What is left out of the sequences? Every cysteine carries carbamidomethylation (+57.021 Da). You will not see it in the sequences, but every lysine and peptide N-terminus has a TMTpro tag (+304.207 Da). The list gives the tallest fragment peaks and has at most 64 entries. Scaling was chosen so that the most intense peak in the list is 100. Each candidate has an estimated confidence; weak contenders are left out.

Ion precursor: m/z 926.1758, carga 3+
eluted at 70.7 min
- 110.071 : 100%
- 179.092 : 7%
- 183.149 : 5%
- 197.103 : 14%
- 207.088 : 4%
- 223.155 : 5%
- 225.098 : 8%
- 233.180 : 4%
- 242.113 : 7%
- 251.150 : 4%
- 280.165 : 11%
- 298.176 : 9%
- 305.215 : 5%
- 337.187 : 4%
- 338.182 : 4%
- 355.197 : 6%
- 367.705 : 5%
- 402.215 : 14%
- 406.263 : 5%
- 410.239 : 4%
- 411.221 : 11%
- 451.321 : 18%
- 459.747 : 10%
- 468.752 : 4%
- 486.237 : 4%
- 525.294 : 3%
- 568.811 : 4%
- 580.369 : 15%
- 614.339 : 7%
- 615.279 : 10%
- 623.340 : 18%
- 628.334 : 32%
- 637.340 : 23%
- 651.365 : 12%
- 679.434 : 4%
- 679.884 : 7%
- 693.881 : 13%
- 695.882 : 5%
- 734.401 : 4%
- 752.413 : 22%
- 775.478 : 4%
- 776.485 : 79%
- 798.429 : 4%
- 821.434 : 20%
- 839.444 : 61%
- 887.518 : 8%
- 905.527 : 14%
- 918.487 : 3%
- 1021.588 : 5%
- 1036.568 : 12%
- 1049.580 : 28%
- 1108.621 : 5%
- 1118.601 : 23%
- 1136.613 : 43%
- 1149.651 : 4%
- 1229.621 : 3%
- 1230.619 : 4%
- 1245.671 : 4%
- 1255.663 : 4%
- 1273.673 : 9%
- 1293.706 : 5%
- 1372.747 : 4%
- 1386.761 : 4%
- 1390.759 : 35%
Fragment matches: 451.321 = y1; 580.369 = y2; 679.434 = y3; 776.485 = y4; 905.527 = y5; 1036.568 = y6; 1149.651 = y7; 1293.706 = y9; 1390.759 = y10; 695.882 = y10++; 406.263 = b1; 651.365 = b4; 752.413 = b5; 839.444 = b6; 1049.580 = b8; 1136.613 = b9; 1273.673 = b10; 637.340 = b10++; 1386.761 = b11; 693.881 = b11++; 887.518 = y5-H2O; 1372.747 = y10-H2O; 734.401 = b5-H2O; 821.434 = b6-H2O; 918.487 = b7-H2O; 1118.601 = b9-H2O; 1255.663 = b10-H2O; 628.334 = b10-H2O++; 1021.588 = a8; 1108.621 = a9; 1245.671 = a10; 197.103 = internal-SH-CO; 207.088 = internal-SH-H2O; 223.155 = internal-HL-CO; 225.098 = internal-SH; 242.113 = internal-PGS; 251.150 = internal-HL; 280.165 = internal-SPI-H2O; 298.176 = internal-SPI; 338.182 = internal-ISH; 355.197 = internal-LPGS; 486.237 = internal-PGSLM; 615.279 = internal-PGSLME; 110.071 = imm. H; 305.215 = tag ion
Putative peptide: TSSATSPISHLPGSLMEPVEK
Confidence: high
Formula: C109[13C]14H204N26[15N]4O39S
Precursor mass error: +2.9 ppm
Share of listed intensity explained: 85%
Bonds covered: 16 of 20
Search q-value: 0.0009
Protein match: FAST kinase domain-containing protein 4 (TBRG4, Q969Z0)
Position in protein: 40-60
Neutral mass: 2775.506 Da
Cleavage: one end was not made by the enzyme
Residues the ladder does not order: S2-A4, P7-I8, G13-S14

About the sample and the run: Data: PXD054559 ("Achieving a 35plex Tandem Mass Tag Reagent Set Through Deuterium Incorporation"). Organism of origin: Homo sapiens. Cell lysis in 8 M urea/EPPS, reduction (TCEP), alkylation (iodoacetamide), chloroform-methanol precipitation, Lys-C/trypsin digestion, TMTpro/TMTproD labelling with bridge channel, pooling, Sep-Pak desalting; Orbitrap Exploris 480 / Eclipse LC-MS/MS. Recorded for this sample: material: cells. The sample was digested using trypsin. The spectra were recorded with HCD fragmentation.